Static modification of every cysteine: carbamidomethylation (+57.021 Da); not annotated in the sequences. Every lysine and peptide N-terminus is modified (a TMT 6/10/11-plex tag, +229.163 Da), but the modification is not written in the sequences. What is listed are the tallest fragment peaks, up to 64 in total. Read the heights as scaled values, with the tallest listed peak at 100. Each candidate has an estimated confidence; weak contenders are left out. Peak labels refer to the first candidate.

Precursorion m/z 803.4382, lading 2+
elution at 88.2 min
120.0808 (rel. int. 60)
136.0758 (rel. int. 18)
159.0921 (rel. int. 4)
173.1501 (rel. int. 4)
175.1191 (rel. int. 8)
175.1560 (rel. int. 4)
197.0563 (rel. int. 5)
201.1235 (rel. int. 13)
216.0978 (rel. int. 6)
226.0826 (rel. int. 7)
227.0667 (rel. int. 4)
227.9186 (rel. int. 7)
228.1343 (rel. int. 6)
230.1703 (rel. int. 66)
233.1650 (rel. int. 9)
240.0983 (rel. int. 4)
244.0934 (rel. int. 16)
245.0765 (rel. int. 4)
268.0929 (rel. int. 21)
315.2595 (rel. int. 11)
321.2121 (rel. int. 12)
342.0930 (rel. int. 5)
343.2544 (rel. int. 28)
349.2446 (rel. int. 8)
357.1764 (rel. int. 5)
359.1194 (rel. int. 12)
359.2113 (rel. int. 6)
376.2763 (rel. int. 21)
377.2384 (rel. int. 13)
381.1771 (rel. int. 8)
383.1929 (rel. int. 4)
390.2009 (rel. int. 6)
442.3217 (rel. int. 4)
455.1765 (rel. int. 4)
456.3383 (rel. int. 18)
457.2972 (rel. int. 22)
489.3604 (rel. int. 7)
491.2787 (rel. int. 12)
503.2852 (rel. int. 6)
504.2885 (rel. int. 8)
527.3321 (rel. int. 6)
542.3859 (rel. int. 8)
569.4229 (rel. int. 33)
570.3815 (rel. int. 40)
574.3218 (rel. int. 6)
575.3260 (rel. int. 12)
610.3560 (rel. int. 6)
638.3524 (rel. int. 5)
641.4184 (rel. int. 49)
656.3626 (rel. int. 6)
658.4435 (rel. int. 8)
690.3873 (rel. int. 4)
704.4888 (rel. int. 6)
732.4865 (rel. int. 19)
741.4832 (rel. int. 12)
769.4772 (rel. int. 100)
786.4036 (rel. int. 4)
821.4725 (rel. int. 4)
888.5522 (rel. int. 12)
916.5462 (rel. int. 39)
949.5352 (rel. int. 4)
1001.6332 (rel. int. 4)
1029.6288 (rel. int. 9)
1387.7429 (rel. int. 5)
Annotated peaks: 343.2544 = b1; 457.2972 = b2; 570.3815 = b3; 641.4184 = b4; 769.4772 = b5; 916.5462 = b6; 1029.6288 = b7; 1387.7429 = b10; 201.1235 = y2-H2O; 315.2595 = a1; 542.3859 = a3; 741.4832 = a5; 888.5522 = a6; 1001.6332 = a7; 216.0978 = internal NE-CO; 226.0826 = internal NE-H2O; 227.0667 = internal ED-H2O; 228.1343 = internal NL; 244.0934 = internal NE; 245.0765 = internal ED; 357.1764 = internal LNE; 359.1194 = internal NED; 120.0808 = imm. F; 230.1703 = whole tag
Possible peptides:
1. LNLAQFLNEDLS (confidence 99%)
Modified residues: only the fixed ones
Theoretical neutral mass: 1604.8613 Da
Bond coverage: 8 of 11
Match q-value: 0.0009
From protein: Condensin complex subunit 3 (NCAPG, Q9BPX3)
Position in protein: 1004-1015
Organism: Homo sapiens
Precursor neutral mass: 1604.862 Da

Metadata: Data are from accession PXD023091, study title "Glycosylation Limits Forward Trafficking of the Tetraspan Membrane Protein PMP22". Derived from Homo sapiens. Sample details: strain: HEK293; material: cell lysate; treatment: anti-myc co-immunoprecipitation (PMP22 bait); extract: anti-myc immunoprecipitate; method: TMT 6-plex, MudPIT LC-MS/MS. Proteolytic enzyme: trypsin. The method of fragmentation was HCD.